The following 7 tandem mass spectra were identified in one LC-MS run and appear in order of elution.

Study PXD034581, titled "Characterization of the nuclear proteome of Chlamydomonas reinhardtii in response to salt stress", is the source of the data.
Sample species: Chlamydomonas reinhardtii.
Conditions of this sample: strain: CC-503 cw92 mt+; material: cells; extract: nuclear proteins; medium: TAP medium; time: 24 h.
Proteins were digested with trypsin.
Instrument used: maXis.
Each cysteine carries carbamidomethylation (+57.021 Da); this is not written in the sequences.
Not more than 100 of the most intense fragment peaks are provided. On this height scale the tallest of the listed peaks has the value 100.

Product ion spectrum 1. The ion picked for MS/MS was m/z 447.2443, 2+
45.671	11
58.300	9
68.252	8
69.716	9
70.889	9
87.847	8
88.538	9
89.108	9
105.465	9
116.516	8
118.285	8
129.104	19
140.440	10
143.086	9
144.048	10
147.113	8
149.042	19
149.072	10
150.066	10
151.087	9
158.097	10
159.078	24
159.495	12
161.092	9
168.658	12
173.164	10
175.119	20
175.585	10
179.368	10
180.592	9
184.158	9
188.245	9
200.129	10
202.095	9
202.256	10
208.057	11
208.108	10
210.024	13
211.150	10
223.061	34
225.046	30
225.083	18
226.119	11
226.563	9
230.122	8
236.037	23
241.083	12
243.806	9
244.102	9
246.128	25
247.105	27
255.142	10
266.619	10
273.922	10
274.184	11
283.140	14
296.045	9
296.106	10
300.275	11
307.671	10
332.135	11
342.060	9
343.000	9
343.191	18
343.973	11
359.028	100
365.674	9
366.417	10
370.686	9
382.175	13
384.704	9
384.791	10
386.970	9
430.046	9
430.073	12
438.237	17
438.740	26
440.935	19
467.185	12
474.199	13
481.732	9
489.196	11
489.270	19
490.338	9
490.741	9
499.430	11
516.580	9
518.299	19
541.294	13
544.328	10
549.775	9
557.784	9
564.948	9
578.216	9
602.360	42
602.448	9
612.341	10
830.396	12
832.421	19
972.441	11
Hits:
- QYLSQVR (very likely, 85%)
Mods: none; Formula: C39H64N12O12; Bonds covered: 4 of 6; Order not fixed by the main ion series: Q1-Y2, S4-Q5
Peak labels: 602.360: y5 | 438.740: precursor-NH3++ | 175.119: y1 | 489.270: y4 | 438.237: precursor-H2O++ | 274.184: y2

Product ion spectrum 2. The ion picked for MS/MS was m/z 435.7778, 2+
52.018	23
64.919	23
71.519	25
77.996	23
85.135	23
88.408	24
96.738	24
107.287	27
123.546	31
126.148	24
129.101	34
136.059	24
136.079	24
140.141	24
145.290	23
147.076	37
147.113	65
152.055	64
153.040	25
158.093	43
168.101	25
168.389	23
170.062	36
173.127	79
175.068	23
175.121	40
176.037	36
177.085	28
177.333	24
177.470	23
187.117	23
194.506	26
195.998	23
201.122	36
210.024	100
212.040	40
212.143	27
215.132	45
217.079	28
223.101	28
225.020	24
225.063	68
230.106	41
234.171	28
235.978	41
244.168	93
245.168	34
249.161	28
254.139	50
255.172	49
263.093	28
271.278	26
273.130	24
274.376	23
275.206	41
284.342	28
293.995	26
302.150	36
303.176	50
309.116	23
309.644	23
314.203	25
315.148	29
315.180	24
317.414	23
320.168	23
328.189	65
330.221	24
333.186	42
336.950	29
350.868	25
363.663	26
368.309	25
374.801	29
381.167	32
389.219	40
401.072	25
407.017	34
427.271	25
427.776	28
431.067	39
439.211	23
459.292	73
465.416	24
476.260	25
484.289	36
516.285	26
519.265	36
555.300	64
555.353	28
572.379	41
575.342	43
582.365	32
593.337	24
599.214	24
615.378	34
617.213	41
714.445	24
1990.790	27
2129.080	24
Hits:
- RVLDVIR (very likely, 90%)
Mods: none; Formula: C38H71N13O10; Bonds covered: 4 of 6; Order not fixed by the main ion series: L3-D4, V5-I6
Peak labels: 158.093: y1-NH3 | 175.121: y1 | 484.289: b4 | 615.378: y5 | 427.271: precursor-NH3++ | 714.445: y6

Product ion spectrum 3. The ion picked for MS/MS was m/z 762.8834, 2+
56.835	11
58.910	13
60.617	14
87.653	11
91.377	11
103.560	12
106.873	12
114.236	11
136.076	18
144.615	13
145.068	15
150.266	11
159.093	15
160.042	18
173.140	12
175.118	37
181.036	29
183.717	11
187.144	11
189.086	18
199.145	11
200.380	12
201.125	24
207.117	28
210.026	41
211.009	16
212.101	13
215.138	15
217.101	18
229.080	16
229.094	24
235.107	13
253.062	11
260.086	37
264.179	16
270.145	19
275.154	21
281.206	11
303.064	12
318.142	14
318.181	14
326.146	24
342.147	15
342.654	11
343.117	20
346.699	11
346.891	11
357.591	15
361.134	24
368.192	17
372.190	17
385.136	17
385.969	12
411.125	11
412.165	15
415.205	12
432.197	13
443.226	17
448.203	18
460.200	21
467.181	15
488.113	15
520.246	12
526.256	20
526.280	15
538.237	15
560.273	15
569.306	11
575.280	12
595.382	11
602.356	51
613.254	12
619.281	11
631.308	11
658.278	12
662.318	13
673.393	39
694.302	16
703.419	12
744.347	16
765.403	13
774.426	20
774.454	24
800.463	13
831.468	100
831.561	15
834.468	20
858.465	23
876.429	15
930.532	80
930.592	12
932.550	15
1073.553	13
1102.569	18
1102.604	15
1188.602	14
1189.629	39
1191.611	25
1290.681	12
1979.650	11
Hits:
- FSTSGDVGTANVTLR (near certain, 99%)
Mods: none; Formula: C64H105N19O24; Bonds covered: 9 of 14; Order not fixed by the main ion series: F1-S2, G5-D6, N11-L14
Peak labels: 831.468: y8 | 930.532: y9 | 602.356: y5 | 1189.629: y12 | 673.393: y6 | 260.086: internal-SGD | 175.118: y1 | 207.117: a2 | 361.134: internal-TSGD | 774.454: y7 | 217.101: b2-H2O | 1102.569: y11 | 694.302: b7 | 318.142: b3-H2O | 235.107: b2 | 1290.681: y13

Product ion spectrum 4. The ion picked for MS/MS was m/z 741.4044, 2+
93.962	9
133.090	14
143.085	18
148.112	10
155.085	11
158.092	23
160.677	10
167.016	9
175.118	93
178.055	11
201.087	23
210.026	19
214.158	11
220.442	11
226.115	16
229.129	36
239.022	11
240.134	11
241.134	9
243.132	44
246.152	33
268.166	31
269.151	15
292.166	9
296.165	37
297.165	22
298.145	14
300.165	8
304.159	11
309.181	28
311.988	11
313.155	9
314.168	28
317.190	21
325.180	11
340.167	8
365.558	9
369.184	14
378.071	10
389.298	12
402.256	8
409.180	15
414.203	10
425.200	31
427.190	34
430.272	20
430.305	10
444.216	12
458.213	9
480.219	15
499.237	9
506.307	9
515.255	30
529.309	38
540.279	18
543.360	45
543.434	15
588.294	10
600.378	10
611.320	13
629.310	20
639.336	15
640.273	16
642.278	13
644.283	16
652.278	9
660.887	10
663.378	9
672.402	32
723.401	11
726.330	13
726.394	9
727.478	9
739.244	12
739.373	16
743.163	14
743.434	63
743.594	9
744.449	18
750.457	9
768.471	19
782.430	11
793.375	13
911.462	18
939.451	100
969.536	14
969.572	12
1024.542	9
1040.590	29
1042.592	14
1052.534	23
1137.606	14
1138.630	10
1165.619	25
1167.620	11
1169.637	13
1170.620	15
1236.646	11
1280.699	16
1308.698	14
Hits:
- (-17.03)-QALEASRAELLAAR (near certain, 99%)
Mods: cyclisation to pyroglutamate on the N-terminus; Formula: C63H108N20O21; Bonds covered: 9 of 13; Order not fixed by the main ion series: Q1-L3, A5-R7
Peak labels: 939.451: b9 | 175.118: y1 | 743.434: y7 | 543.360: y5 | 243.132: internal-LE | 529.309: y10++ | 296.165: b3 | 229.129: y2-NH3 | 246.152: y2 | 672.402: y6 | 268.166: a3 | 425.200: b4 | 1040.590: y10-NH3 | 314.168: internal-ALE | 1165.619: b11 | 1052.534: b10 | 201.087: internal-EA | 158.092: y1-NH3 | 317.190: y3 | 430.272: y4 | 911.462: a9 | 739.373: b7 | 969.536: y9-NH3 | 1169.637: y11-NH3 | 793.375: b8-NH3 | 444.216: internal-EASR | 1236.646: b12 | 1024.542: a10 | 300.165: y3-NH3

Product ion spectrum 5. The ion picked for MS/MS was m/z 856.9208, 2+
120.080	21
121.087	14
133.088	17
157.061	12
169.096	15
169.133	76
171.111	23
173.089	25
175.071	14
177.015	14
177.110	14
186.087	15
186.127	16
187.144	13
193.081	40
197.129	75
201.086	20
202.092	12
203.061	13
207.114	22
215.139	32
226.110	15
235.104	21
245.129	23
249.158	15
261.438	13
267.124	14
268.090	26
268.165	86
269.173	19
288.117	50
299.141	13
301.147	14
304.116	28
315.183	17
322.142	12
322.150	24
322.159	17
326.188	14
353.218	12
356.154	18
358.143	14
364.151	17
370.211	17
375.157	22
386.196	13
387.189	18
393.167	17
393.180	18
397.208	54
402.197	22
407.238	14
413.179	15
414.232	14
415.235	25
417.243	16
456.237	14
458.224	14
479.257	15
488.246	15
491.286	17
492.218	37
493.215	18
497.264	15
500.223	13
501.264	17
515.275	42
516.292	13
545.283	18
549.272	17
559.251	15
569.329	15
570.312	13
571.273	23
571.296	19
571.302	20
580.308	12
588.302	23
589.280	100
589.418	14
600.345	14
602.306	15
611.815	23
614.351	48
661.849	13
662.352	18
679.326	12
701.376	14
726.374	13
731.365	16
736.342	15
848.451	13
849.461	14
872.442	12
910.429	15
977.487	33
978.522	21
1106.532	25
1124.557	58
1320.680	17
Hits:
- LTGKDVSFEFPVAESS (near certain, 99%)
Mods: none; Formula: C77H117N17O27; Bonds covered: 9 of 15; Order not fixed by the main ion series: L1-T2, G3-D5, P11-V12, A13-E14
Peak labels: 589.280: y6 | 268.165: internal-PVA | 197.129: b2-H2O | 1124.557: b10 | 397.208: internal-PVAE | 288.117: internal-AES | 614.351: b6 | 515.275: b5 | 193.081: y2 | 977.487: b9 | 215.139: b2 | 304.116: y3-H2O | 1106.532: b10-H2O | 415.235: internal-FPVA | 571.273: y6-H2O | 375.157: y4-H2O | 402.197: internal-TGKD | 120.080: Imm-F | 387.189: internal-VAES | 364.151: internal-SFE | 393.167: y4 | 1320.680: b12 | 497.264: b5-H2O | 602.306: b11-H2O++ | 736.342: y7 | 175.071: y2-H2O | 701.376: b7 | 301.147: internal-GKD | 849.461: b8 iso1 | 848.451: b8 | 187.144: a2

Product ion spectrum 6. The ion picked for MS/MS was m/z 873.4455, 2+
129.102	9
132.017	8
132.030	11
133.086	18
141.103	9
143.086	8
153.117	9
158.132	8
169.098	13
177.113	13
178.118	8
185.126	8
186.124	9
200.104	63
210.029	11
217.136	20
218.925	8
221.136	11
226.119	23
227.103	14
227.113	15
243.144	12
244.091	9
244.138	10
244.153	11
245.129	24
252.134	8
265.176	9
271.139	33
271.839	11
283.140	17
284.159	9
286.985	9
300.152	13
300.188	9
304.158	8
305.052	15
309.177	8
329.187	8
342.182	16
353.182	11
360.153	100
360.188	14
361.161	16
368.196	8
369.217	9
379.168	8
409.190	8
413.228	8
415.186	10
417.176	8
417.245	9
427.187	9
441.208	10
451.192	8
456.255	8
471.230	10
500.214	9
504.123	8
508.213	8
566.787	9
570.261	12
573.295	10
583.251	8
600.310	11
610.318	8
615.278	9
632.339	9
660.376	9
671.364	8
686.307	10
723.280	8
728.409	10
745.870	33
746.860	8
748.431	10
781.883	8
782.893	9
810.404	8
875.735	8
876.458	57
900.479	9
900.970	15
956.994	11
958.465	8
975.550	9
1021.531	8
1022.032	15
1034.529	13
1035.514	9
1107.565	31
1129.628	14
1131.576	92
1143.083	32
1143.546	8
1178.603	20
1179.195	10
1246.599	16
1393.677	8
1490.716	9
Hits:
- LAAPFDPSAPFSLQER (near certain, 99%)
Mods: none; Formula: C80H120N20O24; Bonds covered: 9 of 15; Order not fixed by the main ion series: L1-A2, S8-A9, P10-F11, S12-Q14, E15-R16
Peak labels: 1131.576: y10 | 876.458: y7 | 745.870: y13++ | 1246.599: y11 | 1034.529: y9 | 415.186: y3-NH3 | 1490.716: y13 | 632.339: y5 | 304.158: y2 | 185.126: b2 | 1393.677: y12

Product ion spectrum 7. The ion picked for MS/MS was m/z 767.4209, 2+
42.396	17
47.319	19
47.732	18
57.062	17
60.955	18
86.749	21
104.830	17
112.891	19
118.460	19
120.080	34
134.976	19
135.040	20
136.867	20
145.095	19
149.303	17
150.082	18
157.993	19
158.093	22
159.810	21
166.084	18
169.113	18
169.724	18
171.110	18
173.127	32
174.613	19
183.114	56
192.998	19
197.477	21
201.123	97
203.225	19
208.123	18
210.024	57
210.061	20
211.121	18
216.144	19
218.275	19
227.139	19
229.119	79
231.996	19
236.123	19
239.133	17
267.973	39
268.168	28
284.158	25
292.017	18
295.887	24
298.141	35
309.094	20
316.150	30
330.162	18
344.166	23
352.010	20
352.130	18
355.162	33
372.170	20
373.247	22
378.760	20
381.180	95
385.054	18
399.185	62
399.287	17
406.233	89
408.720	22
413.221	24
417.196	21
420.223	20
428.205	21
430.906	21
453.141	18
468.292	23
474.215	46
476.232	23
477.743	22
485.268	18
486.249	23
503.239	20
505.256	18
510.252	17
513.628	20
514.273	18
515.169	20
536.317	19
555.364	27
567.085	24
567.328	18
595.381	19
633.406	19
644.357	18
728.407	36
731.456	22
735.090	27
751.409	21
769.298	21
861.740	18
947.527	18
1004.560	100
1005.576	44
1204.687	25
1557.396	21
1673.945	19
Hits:
- DLTSIGDTVLISATK (near certain, 99%)
Mods: none; Formula: C66H116N16O25; Bonds covered: 7 of 14; Order not fixed by the main ion series: D1-L2, D7-T8, V9-I11, S12-K15
Peak labels: 1004.560: y10 | 201.123: a2 | 406.233: y4 | 229.119: b2 | 399.185: b4-H2O | 298.141: internal-DTV-H2O | 316.150: internal-DTV | 1204.687: y12 | 731.456: y7 | 417.196: b4 | 644.357: y13-H2O++ | 330.162: b3 | 947.527: y9